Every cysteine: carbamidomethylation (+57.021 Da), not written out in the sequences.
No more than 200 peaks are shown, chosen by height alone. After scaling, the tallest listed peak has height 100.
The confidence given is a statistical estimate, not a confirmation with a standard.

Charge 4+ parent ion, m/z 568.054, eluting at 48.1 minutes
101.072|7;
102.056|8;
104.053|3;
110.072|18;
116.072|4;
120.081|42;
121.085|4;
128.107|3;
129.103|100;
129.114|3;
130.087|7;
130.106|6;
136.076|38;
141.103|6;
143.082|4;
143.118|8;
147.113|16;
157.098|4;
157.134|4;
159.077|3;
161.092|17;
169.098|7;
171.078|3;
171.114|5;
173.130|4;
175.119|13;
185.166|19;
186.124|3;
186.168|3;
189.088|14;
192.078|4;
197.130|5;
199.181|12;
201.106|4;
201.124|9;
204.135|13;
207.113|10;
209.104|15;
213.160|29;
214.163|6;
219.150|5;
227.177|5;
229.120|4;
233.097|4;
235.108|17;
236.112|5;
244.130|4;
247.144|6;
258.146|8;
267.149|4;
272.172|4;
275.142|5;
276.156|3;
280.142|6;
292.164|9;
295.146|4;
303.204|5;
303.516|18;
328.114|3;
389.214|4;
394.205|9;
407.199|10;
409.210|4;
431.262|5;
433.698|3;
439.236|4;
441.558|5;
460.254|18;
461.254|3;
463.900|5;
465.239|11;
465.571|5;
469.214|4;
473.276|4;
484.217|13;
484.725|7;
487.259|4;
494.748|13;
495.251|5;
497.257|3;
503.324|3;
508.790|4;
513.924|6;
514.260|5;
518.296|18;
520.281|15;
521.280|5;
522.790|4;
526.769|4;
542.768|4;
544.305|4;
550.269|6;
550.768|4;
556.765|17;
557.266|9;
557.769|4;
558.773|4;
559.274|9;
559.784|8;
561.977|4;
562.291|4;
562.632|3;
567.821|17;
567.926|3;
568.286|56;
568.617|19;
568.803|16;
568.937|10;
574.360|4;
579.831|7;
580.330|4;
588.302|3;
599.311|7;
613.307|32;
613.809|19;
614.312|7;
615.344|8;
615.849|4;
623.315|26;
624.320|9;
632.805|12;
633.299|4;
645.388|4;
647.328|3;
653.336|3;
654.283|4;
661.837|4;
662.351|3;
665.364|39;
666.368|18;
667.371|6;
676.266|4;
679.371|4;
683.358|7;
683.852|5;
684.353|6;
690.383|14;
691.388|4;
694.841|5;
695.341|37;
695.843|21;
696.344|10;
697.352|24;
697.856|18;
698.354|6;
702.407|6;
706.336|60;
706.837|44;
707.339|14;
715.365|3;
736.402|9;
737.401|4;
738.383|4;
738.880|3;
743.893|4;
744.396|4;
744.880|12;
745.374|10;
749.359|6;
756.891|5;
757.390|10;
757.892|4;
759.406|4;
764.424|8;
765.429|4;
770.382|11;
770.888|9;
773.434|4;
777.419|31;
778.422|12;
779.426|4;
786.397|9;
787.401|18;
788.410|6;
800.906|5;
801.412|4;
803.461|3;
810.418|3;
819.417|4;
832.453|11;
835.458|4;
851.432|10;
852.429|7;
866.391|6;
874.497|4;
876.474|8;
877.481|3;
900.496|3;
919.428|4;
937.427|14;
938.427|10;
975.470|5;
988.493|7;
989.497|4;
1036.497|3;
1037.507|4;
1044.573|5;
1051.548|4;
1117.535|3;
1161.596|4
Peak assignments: 147.113 (y1+) | 276.156 (y2+) | 407.199 (y3+) | 520.281 (y4+) | 690.383 (y6+) | 777.419 (y7+) | 389.214 (y7++) | 876.474 (y8+) | 1044.573 (y10+) | 522.790 (y10++) | 209.104 (b2+) | 280.142 (b3+) | 654.283 (b7+) | 975.470 (b10+) | 556.765 (b11++) | 613.307 (b12++) | 409.210 (b12+++) | 661.837 (b13++) | 441.558 (b13+++) | 697.352 (b14++) | 465.239 (b14+++) | 129.103 (y1-H2O+) | 130.087 (y1-NH3+) | 258.146 (y2-H2O+) | 615.344 (y5-H2O+) | 759.406 (y7-H2O+) | 749.359 (b8-H2O+) | 244.130 (int VSG) | 487.259 (int LLME) | 102.056 (immonium E) | 104.053 (immonium M) | 110.072 (immonium H) | 130.106 (y1-H2O+ iso1) | 465.571 (b14+++ iso1) | 521.280 (y4+ iso1) | 557.266 (b11++ iso1) | 557.769 (b11++ iso2) | 613.809 (b12++ iso1) | 614.312 (b12++ iso2) | 691.388 (y6+ iso1) | 697.856 (b14++ iso1) | 698.354 (b14++ iso2) | 778.422 (y7+ iso1) | 779.426 (y7+ iso2) | 877.481 (y8+ iso1)
Rank 1: AHASTEGIAHHLPAVSGLLMEK
Match probability: 80%
Next best: AHASTEGIAHHIPAVSGLLMEK (prob. 20%)
I/L variants: identical fragment masses.
Measured neutral mass: 2268.187 Da

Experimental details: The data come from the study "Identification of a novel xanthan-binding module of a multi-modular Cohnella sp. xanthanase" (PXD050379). Sample: Cohnella sp. Conditions of this sample: strain: 56 VKM B-36720; genome: JAZDQE000000000; material: culture supernatant (secretome); extract: in-gel tryptic digest. The peptides result from digestion with trypsin. Acquired on Q Exactive HF with HCD.